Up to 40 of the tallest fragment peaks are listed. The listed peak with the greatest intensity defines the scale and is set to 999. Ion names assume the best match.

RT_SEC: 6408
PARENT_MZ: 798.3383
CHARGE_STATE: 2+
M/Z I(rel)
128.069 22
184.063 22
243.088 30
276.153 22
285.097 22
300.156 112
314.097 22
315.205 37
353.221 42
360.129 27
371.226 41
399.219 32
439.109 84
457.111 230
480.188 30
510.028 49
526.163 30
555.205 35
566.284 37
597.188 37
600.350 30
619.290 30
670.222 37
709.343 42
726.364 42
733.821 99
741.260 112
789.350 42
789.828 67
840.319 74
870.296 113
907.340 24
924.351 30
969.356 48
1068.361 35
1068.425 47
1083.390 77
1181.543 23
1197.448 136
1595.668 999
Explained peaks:
1197.448	y8
870.296	y5
300.156	b3
1083.390	y7
789.828	precursor-NH3++
969.356	y6
709.343	b7-NH3
726.364	b7
371.226	a4
399.219	b4
276.153	y2
Peptide call: ADLVNNVADC(+305.07)EK (confidence 0.85)
Formula: C62H102N18O27S2
Theoretical neutral mass: 1594.6603 Da
Precursor error: +1.1 ppm
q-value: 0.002
Neutral mass: 1594.662 Da
Residues the ladder does not order: A1-L3, A8-C10, E11-K12

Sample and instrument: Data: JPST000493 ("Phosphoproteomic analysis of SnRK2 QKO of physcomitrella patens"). Sample details: organism: Physcomitrella patens. The digestion used trypsin. Note that the instrument was TripleTOF 5600.